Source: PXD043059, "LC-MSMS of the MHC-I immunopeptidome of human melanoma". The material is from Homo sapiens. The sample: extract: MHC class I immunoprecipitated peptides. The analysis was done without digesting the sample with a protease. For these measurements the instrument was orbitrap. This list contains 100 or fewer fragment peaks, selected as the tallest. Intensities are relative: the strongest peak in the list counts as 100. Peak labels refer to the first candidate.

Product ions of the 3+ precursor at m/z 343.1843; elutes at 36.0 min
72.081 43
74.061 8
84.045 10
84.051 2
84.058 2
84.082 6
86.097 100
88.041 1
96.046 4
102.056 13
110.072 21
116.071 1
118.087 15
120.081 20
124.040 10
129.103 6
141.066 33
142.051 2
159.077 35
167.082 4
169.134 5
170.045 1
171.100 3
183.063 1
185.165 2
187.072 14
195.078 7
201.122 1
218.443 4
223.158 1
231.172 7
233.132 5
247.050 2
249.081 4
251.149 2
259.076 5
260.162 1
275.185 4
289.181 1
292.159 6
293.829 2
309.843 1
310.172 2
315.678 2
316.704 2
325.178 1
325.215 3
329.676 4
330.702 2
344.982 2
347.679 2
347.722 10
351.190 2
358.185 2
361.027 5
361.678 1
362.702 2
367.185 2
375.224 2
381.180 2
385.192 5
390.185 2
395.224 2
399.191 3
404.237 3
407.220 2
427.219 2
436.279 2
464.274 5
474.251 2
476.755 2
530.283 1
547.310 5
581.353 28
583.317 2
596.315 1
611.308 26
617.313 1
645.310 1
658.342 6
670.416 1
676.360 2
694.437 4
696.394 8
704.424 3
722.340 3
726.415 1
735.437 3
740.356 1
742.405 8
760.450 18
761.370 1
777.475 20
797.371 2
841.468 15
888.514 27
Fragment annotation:
86.097,immonium L/I
72.081,immonium V
159.077,a2
581.353,y5
110.072,immonium H
777.475,y7-CH4SO
841.468,y7
118.087,y1
187.072,b2
102.056,immonium E
84.045,immonium E-H2O
347.722,y6++
231.172,y2
464.274,internal LGRH
694.437,y6
399.191,b7++
474.251,internal M[+15.9949]LGR
390.185,b7-H2O++
351.190,internal GRH
797.371,b7
476.755,y8-H2O++
251.149,internal HI
596.315,b6-CH4SO
223.158,internal HI-CO
Top candidate: GEM[+15.9949]LGRHIV - highly likely, 95%
Mods: oxidation on M3 | Error: +2.9 ppm | Matched intensity: 52% | Bonds covered: 5 of 8 | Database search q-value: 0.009 | Source protein: N-acetyl-D-glucosamine kinase (NAGK, Q9UJ70) | Position in protein: 239-247 | Protein's organism: Homo sapiens